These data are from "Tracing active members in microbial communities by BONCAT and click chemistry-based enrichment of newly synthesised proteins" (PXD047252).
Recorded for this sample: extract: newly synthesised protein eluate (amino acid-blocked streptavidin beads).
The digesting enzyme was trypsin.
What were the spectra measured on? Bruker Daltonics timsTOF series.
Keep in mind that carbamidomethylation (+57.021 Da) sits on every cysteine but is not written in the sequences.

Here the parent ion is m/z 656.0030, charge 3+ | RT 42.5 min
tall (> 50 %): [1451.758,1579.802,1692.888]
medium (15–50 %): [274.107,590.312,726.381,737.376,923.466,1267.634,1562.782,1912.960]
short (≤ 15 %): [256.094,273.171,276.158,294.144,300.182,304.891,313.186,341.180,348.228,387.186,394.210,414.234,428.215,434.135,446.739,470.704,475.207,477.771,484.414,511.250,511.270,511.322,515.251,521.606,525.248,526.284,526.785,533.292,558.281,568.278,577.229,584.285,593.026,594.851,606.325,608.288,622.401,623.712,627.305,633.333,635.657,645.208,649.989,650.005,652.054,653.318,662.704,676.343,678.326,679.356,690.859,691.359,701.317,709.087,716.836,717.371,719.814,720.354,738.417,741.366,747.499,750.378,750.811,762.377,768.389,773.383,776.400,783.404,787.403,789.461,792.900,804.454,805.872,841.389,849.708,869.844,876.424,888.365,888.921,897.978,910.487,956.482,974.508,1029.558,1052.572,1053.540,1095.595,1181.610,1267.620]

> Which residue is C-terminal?
K, lysine.

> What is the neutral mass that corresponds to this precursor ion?
The calculation (m/z − 1.00728) × 3 returns 1964.987 Da.

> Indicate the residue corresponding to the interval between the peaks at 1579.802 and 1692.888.
For a gap of 113.086, the match is leucine or isoleucine (L/I), with residue mass 113.084.

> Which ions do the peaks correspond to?
m/z 533.292: y5
m/z 590.312: y6
m/z 737.376: y7
m/z 923.466: y8
m/z 526.284: y9++
m/z 1267.634: y11
m/z 690.859: y12++
m/z 1451.758: y13
m/z 726.381: y13++
m/z 1579.802: y14
m/z 1692.888: y15
m/z 274.107: b3
m/z 387.186: b4
m/z 515.251: b5
m/z 717.371: b13++
m/z 720.354: y7-NH3
m/z 1562.782: y14-NH3
m/z 256.094: b3-H2O
m/z 568.278: b6-H2O
m/z 768.389: b8-H2O
m/z 650.005: precursor-H2O+++
m/z 313.186: internal-LQA
m/z 414.234: internal-TLQA
m/z 526.785: y9++ isotope
m/z 691.359: y12++ isotope

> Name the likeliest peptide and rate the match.
DGTLQALSEKWFGADVTK, 0.99

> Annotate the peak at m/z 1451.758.
m/z 1451.758 = y13; the last 13 residues (ALSEKWFGADVTK), charge 1+.

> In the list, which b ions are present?
b3, b4, b5 and b13.

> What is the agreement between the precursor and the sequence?
Referenced to the computed m/z of 656.0021, the error is +1.4 ppm.

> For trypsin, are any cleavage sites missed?
Yes; the enzyme missed 1, after K10.